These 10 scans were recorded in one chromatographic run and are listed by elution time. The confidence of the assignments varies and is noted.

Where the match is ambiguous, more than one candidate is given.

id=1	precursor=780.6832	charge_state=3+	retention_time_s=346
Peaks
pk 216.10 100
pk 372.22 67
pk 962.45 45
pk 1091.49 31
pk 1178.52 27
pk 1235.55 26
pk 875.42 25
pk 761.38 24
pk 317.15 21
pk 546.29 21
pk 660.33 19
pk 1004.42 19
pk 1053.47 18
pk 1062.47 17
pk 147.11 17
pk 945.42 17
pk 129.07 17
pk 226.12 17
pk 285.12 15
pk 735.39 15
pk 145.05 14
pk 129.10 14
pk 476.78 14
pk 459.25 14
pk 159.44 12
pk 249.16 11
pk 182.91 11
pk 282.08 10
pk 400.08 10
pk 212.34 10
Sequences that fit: {"TNTGGK(gg)ESNTGSESNTNSSPQK selected as M+1": 0.98}
Mods: a diglycine remnant of ubiquitin on K6; Observed mass: 2339.028 Da (M+1 peak)
Peak assignments: b2 = 216.10, y3 = 372.22, y9 = 962.45, y10 = 1091.49, y11 = 1178.52, y12 = 1235.55, y8 = 875.42, y7 = 761.38, b3 = 317.15, y5 = 546.29, y6 = 660.33, y20-H2O^2+ = 1053.47, y20^2+ = 1062.47, y1 = 147.11, y9-NH3 = 945.42, internal PQ = 226.12, y1-H2O = 129.10, y4 = 459.25

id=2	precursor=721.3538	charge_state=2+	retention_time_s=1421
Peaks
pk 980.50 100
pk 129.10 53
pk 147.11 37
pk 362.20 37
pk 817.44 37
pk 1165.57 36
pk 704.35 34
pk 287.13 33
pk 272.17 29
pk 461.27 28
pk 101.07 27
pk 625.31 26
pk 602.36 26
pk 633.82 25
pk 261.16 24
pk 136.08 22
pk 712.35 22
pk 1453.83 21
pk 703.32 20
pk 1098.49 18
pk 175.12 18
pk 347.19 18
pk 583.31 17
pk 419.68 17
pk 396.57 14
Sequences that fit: {"SSTGQYLDK(gg)AEK selected as M+1": 0.99}
Mods: a diglycine remnant of ubiquitin on K9; Observed mass: 1440.693 Da (M+1 peak)
Peak assignments: y7 = 980.50, y1-H2O = 129.10, y1 = 147.11, y6 = 817.44, y5 = 704.35, internal TGQ = 287.13, immonium Q = 101.07, y10-NH3^2+ = 625.31, y10^2+ = 633.82, immonium Y = 136.08, y3 = 347.19

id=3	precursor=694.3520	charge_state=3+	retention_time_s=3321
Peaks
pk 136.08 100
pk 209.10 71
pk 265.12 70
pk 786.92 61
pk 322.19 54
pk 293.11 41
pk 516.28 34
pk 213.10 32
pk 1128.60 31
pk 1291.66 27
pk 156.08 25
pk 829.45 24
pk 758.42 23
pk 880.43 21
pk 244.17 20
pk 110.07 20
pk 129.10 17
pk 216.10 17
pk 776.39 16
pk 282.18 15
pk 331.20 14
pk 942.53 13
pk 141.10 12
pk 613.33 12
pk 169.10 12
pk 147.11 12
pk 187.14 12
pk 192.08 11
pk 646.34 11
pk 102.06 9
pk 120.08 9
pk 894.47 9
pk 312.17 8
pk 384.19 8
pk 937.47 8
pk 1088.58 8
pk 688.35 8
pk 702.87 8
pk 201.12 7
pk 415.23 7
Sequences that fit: {"YETNPALYGELAK(gg)GQSPK selected as M+1": 0.99}
Mods: a diglycine remnant of ubiquitin on K13; Observed mass: 2080.034 Da (M+1 peak)
Peak assignments: immonium Y = 136.08, a2 = 265.12, y14^2+ = 786.92, b2 = 293.11, y5 = 516.28, y10 = 1128.60, y11 = 1291.66, y7 = 829.45, y6 = 758.42, y2 = 244.17, y1-H2O = 129.10, internal TN = 216.10, internal PAL = 282.18, y3 = 331.20, y8 = 942.53, internal PA-CO = 141.10, internal PA = 169.10, y1 = 147.11, y11^2+ = 646.34, immonium E = 102.06, y16^2+ = 894.47, internal TNPA = 384.19, p-NH3^3+ = 688.35, y12^2+ = 702.87, y7^2+ = 415.23

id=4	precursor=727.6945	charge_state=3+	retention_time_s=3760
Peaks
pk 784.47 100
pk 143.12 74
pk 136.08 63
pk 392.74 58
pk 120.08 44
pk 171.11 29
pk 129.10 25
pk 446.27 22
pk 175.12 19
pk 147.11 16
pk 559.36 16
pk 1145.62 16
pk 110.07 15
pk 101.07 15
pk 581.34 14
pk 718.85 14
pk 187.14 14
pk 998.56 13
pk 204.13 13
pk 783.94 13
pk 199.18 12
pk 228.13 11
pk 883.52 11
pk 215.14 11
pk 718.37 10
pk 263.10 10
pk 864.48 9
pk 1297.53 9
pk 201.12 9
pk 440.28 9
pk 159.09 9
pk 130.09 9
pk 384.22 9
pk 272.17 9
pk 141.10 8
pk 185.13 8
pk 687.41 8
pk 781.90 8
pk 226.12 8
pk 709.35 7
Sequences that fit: {"AVGEDGNTYQFDVPQIK(gg)GK selected as M+1": 0.99}
Mods: a diglycine remnant of ubiquitin on K17; Observed mass: 2180.062 Da (M+1 peak)
Peak assignments: y6 = 784.47, a2 = 143.12, immonium Y = 136.08, y6^2+ = 392.74, immonium F = 120.08, b2 = 171.11, y1-H2O = 129.10, y3 = 446.27, y1 = 147.11, y4 = 559.36, y9 = 1145.62, immonium Q = 101.07, internal PQIK(gg) = 581.34, y8 = 998.56, y2 = 204.13, b3 = 228.13, y7 = 883.52, internal FD = 263.10, b12 = 1297.53, y1-NH3 = 130.09, y6-NH3^2+ = 384.22, y5 = 687.41, internal PQ = 226.12

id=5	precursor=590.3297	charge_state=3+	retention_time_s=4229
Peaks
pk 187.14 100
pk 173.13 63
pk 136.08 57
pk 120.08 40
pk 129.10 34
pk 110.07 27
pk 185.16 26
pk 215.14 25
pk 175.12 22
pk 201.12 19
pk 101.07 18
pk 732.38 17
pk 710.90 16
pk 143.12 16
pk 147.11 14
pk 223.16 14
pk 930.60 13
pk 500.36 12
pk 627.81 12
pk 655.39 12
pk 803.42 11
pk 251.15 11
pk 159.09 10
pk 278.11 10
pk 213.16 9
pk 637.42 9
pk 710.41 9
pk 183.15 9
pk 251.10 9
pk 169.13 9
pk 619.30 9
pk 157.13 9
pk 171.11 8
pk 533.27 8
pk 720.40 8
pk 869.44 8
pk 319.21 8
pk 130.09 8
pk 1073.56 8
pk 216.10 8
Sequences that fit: {"IVDPVGLGNVAWK(gg)ER selected as M+2": 0.80}
Observed mass: 1767.967 Da (M+2 peak)
Peak assignments: a2 = 185.16, y1 = 175.12, y4 = 732.38, y5 = 803.42, immonium W = 159.09, b2 = 213.16, y12^2+ = 720.40, y8 = 1073.56

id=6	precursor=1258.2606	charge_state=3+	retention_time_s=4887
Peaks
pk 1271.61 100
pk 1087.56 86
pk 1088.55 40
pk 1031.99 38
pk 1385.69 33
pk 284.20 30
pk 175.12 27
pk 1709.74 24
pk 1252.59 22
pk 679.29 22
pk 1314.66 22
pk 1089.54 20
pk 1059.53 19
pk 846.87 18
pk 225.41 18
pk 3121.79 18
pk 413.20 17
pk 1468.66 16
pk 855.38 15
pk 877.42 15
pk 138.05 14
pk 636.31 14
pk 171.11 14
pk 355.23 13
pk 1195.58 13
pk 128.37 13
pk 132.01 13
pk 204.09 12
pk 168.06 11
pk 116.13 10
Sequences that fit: {"AVIASFTNFEDSSSNQK(gg)DEAMAGGLPIESASDLQK selected as M+1": 0.50}
Observed mass: 3771.760 Da (M+1 peak)
Peak assignments: y10 = 1087.56, b3 = 284.20, y8 = 877.42, b2 = 171.11, b4 = 355.23, b11 = 1195.58

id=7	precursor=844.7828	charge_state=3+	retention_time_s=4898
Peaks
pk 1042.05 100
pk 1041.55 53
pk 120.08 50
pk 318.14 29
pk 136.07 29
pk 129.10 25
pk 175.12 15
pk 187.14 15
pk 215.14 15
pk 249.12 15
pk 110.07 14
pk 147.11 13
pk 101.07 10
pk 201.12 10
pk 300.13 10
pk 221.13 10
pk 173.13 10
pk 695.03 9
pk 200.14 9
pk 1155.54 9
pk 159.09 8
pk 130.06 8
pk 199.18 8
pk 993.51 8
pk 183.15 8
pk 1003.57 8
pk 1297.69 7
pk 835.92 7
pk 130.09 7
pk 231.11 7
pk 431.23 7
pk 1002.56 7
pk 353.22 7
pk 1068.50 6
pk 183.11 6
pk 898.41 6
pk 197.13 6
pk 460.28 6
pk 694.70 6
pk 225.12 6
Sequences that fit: {"FTSLPPLFENSPNAAK(gg)ELTIAR selected as M+2": 0.40, "FTSLPPLFEN(deam)SPNAAK(gg)ELTIAR selected as M+1": 0.10, "FTSLPPLFENSPN(deam)AAK(gg)ELTIAR selected as M+1": 0.05}
Observed mass: 2531.327 Da (M+2 peak)
Peak assignments for the leading candidate: y18^2+ isotope = 1042.05, y18^2+ = 1041.55, immonium F = 120.08, b3-H2O = 318.14, y1 = 175.12, b2 = 249.12, a2 = 221.13, b2-H2O = 231.11, b4-H2O = 431.23, y4 = 460.28

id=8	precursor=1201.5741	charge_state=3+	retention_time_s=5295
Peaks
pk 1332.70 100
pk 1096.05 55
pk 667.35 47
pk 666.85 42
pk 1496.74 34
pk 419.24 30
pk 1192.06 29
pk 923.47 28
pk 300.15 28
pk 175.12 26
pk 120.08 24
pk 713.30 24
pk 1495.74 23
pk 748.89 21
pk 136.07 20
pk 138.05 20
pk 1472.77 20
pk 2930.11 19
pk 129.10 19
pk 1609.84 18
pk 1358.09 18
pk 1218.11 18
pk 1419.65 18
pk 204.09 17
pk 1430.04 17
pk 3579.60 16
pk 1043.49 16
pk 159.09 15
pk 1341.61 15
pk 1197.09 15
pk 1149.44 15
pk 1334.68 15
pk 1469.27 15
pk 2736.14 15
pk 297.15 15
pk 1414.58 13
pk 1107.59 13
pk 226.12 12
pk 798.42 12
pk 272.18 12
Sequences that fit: {"WNYDGSSTGQAPGQDSEVILYPQAIFK(gg)DPFR selected as M+2": 0.35, "WNYDGSSTGQAPGQ(deam)DSEVILYPQAIFK(gg)DPFR selected as M+1": 0.20}
Observed mass: 3601.700 Da (M+2 peak)
Peak assignments for the leading candidate: y10 = 1332.70, y10^2+ isotope = 667.35, y10^2+ = 666.85, y11 isotope = 1496.74, y3 = 419.24, y6 = 923.47, y1 = 175.12, immonium F = 120.08, y11 = 1495.74, immonium Y = 136.07, immonium W = 159.09, b11-H2O = 1149.44, internal QAP = 297.15, y8 = 1107.59, internal APG = 226.12

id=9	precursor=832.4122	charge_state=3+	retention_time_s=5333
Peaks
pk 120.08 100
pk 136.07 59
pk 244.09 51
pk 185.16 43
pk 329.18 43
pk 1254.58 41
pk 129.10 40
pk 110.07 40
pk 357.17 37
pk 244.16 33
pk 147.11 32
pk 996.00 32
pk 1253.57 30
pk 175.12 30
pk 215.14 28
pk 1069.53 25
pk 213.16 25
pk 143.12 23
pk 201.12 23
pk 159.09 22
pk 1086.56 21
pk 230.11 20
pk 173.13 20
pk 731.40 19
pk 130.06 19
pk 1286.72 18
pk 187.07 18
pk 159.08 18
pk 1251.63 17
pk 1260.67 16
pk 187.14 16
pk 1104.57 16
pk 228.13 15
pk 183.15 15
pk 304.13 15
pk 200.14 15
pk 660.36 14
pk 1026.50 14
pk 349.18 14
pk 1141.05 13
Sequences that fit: {"DAGIFPEADVDLFMK(gg)ASAAQGVK selected as M+1": 0.90}
Mods: a diglycine remnant of ubiquitin on K15; Observed mass: 2494.215 Da (M+1 peak)
Peak assignments: immonium F = 120.08, b3 = 244.09, a4 = 329.18, y1-H2O = 129.10, b4 = 357.17, y1 = 147.11, y18^2+ = 996.00, y19^2+ = 1069.53, y10-H2O = 1086.56, internal ASA = 230.11, y8 = 731.40, b2 = 187.07, a2 = 159.08, y11 = 1251.63, y10 = 1104.57, y7 = 660.36

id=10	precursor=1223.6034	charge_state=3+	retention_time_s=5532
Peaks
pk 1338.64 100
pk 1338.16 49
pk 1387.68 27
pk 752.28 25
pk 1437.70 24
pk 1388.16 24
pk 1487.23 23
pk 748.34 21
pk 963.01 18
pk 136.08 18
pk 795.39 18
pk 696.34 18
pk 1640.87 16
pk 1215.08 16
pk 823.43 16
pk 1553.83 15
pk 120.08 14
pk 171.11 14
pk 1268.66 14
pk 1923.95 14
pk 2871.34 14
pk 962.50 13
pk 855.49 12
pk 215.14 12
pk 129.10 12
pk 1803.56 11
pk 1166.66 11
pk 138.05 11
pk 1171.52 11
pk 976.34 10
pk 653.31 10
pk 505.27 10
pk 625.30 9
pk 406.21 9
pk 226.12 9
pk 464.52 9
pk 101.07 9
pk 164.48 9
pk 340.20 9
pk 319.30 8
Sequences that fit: unassigned
Observed mass: 3667.788 Da

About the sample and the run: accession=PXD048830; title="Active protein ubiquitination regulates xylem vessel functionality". Sample origin: Arabidopsis thaliana. Recorded for this sample: material: seedling; treatment: dexamethasone (DEX); dose: 10 uM; time: 6 h; medium: Murashige and Skoog medium; extract: ubiquitin remnant (K-ε-GG) peptide immunoprecipitation. Enzyme: trypsin. The spectra come from Q Exactive Plus, and fragmentation was by HCD.